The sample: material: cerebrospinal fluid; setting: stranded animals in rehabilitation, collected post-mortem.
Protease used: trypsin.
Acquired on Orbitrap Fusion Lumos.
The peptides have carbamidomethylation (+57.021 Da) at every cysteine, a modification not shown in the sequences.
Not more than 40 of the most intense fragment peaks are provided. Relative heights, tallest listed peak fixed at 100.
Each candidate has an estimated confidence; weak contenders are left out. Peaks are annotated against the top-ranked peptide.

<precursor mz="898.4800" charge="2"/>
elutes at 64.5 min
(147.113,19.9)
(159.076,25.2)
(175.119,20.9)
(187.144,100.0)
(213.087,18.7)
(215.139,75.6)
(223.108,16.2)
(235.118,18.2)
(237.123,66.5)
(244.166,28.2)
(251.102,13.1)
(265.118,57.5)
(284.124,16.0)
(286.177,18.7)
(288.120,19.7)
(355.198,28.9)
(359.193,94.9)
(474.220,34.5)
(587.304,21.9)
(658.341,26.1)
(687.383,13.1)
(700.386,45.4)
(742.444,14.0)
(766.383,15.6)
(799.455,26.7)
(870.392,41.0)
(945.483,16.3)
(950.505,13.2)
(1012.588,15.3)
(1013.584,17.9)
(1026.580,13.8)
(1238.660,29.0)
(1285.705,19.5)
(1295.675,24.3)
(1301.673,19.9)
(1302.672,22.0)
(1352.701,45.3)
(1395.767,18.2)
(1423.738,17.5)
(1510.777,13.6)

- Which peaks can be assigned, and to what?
  * 147.113 = y1
* 359.193 = y3
* 474.220 = y4
* 587.304 = y5
* 700.386 = y6
* 799.455 = y7
* 1026.580 = y9
* 1238.660 = y11
* 1295.675 = y12
* 1352.701 = y13
* 1423.738 = y14
* 1510.777 = y15
* 215.139 = b2
* 286.177 = b3
* 355.198 = b4-H2O
* 187.144 = a2
* 159.076 = AS internal
* 213.087 = PD internal

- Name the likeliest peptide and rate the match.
  1. TLASAGGPDNLVLLDPDK, near certain, 99%